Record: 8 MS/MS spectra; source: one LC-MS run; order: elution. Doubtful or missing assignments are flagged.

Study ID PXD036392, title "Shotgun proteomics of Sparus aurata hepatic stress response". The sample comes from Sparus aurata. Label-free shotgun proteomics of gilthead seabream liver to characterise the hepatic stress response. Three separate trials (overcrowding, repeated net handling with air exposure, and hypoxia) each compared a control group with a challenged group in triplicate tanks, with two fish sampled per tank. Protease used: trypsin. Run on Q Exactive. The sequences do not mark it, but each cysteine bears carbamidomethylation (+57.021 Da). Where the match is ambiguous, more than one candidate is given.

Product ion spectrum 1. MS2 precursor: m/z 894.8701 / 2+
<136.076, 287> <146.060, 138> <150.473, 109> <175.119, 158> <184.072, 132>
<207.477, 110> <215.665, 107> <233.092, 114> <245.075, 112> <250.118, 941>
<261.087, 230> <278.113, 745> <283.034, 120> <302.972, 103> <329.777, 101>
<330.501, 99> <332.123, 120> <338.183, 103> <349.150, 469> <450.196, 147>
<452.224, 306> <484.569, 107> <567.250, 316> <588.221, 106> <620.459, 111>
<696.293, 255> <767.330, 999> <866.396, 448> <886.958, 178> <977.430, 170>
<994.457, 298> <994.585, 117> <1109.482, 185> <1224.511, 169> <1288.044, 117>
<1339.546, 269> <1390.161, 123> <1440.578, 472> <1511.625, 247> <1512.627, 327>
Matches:
1) NYATDDDQVAEDNYR - secure, 99%
Calculated monoisotopic mass: 1787.7235 Da
Precursor error: +1.2 ppm
Intensity explained: 80%
Bonds covered: 13 of 14
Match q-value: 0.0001
Species: Sparus aurata
Assignments: {"136.08": "imm. Y", "175.12": "y1", "245.08": "internal ED", "250.12": "a2", "261.09": "b2-NH3", "278.11": "b2", "332.12": "b3-NH3", "338.18": "y2", "349.15": "b3", "450.20": "b4", "452.22": "y3", "567.25": "y4", "696.29": "y5", "767.33": "y6", "866.40": "y7", "977.43": "y8-NH3", "994.46": "y8", "1109.48": "y9", "1224.51": "y10", "1339.55": "y11", "1440.58": "y12", "1511.63": "y13", "1512.63": "y13 13C"}

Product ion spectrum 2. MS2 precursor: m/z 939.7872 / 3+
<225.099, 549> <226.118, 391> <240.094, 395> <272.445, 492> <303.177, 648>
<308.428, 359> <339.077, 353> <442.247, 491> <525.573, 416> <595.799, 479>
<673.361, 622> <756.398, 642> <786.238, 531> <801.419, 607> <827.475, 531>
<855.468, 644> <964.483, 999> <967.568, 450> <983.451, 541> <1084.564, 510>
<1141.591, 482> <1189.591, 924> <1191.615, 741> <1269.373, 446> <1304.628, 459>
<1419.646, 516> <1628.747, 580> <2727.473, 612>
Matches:
1) VRDTGVQVTQGQEDDPQYQQLEQR - probable, 90%
Calculated monoisotopic mass: 2816.3325 Da
Precursor error: +2.6 ppm
Intensity explained: 56%
Bonds covered: 11 of 23
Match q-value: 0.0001
Species: Sparus aurata
Assignments: {"226.12": "internal PQ", "303.18": "y2", "673.36": "y5", "756.40": "b7", "801.42": "y6", "827.48": "a8", "855.47": "b8", "964.48": "y7", "1084.56": "b10", "1141.59": "b11", "1189.59": "y9", "1304.63": "y10", "1419.65": "y11", "1628.75": "b15"}

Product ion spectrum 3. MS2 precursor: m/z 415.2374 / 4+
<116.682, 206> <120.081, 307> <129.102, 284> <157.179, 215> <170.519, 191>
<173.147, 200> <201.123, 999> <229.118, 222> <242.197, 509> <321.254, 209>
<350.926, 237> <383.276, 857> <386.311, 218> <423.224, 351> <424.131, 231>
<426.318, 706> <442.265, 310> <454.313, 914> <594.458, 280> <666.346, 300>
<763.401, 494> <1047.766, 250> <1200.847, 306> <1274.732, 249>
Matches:
1) RIIAVDINPDKFEK - probable, 90%
Calculated monoisotopic mass: 1656.9199 Da
Precursor error: +0.4 ppm
Intensity explained: 66%
Bonds covered: 5 of 13
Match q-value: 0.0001
Assignments: {"120.08": "imm. F", "129.10": "y1-H2O", "201.12": "internal DI-CO", "229.12": "internal DI", "242.20": "a2", "383.28": "b3", "423.22": "y3", "426.32": "a4", "454.31": "b4", "666.35": "y5", "763.40": "y6"}

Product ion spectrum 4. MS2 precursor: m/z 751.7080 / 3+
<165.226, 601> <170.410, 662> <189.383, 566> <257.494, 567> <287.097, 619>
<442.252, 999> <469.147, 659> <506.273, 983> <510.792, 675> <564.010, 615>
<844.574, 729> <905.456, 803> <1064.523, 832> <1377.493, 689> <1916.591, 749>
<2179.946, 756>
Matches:
1) ITVHPGWTGDLGNGNDIAIM[Oxidation]R - uncertain, 60%
Assignments: {"287.10": "internal GND", "506.27": "y4", "905.46": "y8", "1064.52": "b10"}

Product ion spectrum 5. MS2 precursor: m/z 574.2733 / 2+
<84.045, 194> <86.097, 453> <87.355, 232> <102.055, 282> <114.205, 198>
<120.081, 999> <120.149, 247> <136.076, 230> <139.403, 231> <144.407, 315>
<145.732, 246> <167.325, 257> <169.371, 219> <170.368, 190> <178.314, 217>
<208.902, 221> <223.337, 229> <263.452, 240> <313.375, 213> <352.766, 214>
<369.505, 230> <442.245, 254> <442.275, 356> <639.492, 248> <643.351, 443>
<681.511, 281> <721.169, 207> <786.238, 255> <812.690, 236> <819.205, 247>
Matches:
1) [Acetyl]-GEFESNPLGR - uncertain, 60%
Assignments: {"84.05": "imm. E-H2O", "86.10": "imm. L/I", "102.06": "imm. E", "120.08": "imm. F", "442.28": "y4", "643.35": "y6"}

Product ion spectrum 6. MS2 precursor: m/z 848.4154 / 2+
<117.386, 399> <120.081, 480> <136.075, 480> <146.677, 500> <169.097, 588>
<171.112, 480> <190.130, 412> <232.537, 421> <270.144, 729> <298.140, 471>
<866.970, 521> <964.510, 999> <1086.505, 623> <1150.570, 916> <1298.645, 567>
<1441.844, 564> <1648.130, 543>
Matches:
1) TPAEFDAYELNNAIK - uncertain, 60%
Assignments: {"120.08": "imm. F", "136.08": "imm. Y", "169.10": "internal PA", "171.11": "a2", "270.14": "b3", "298.14": "internal PAE", "964.51": "y8", "1150.57": "y10"}

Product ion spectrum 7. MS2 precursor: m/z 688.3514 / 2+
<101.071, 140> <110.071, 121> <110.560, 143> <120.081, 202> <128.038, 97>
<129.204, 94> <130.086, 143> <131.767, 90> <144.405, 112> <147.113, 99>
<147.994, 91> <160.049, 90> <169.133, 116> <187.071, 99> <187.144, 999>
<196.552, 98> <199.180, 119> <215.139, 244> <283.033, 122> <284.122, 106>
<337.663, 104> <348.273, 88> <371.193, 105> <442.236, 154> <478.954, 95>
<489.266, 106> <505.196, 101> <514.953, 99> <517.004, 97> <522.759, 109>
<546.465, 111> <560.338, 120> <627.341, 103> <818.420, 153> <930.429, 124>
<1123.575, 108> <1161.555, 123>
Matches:
1) TIDDLEEALASAK - probable, 90%
Calculated monoisotopic mass: 1374.6878 Da
Precursor error: +0.3 ppm
Intensity explained: 36%
Bonds covered: 4 of 12
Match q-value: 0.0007
Species: Sparus aurata
Assignments: {"130.09": "y1-NH3", "147.11": "y1", "187.14": "a2", "215.14": "b2", "560.34": "y6", "818.42": "y8", "1161.56": "y11"}

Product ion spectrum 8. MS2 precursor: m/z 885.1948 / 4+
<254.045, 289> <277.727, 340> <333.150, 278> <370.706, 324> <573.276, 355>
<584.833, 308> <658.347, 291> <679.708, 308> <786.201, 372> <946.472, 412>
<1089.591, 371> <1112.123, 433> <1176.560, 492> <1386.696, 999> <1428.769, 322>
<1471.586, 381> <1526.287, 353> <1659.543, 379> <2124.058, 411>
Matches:
1) LVSSGVDSALSTSESLVDQYLPLTEDELELEAK - uncertain, 60%
Assignments: {"658.35": "b7", "946.47": "y8", "1176.56": "y10", "1386.70": "y12"}